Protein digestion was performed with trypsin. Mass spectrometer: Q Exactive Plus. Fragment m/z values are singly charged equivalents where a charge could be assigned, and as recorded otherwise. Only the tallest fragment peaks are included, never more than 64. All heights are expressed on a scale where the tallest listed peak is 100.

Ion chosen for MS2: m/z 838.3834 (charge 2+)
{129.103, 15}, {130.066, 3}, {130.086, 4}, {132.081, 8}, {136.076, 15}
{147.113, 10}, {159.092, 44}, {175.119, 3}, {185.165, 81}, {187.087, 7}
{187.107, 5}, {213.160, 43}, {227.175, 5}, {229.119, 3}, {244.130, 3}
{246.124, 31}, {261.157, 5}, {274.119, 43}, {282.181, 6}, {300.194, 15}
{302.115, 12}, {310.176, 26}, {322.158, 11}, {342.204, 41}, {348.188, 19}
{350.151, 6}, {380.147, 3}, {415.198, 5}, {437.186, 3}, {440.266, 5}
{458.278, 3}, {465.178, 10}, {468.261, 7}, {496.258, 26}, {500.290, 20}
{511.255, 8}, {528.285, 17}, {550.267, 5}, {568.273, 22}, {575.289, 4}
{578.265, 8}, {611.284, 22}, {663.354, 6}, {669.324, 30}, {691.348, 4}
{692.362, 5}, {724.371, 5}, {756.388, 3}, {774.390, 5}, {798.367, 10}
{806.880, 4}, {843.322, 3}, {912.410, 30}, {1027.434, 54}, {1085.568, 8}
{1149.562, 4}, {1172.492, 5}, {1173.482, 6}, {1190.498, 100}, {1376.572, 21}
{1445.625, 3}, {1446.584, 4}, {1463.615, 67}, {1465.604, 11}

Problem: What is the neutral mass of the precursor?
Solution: Mass (neutral) 1674.752 Da, computed as (m/z − 1.00728) × 2.

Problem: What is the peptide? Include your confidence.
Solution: LVSWYDNETGYSNK (99%)

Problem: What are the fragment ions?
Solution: 129.103: y1-H2O, 130.086: y1-NH3, 136.076: Imm-Y, 147.113: y1, 159.092: Imm-W, 185.165: a2, 187.107: internal VS, 213.160: b2, 244.130: y2-NH3, 246.124: internal SW-CO, 261.157: y2, 274.119: internal SW, 282.181: b3-H2O, 300.194: b3, 322.158: internal WY-CO, 348.188: y3, 350.151: internal WY, 437.186: internal SWY, 465.178: internal WYD, 468.261: b4-H2O, 511.255: y4, 550.267: y5-H2O, 568.273: y5, 669.324: y6, 798.367: y7, 912.410: y8, 1027.434: y9, 1172.492: y10-H2O, 1173.482: y10-NH3, 1190.498: y10, 1376.572: y11, 1446.584: y12-NH3, 1463.615: y12

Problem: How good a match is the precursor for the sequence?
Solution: Taking 838.3836 as the calculated m/z, the error equals -0.2 ppm.

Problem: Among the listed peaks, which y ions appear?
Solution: y1, y2, y3, y4, y5, y6, y7, y8, y9, y10, y11 and y12.

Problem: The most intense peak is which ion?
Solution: At m/z 1190.498 the ion is y10, which denotes the last 10 residues (YDNETGYSNK), charge 1+.

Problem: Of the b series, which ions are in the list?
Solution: b2 and b3.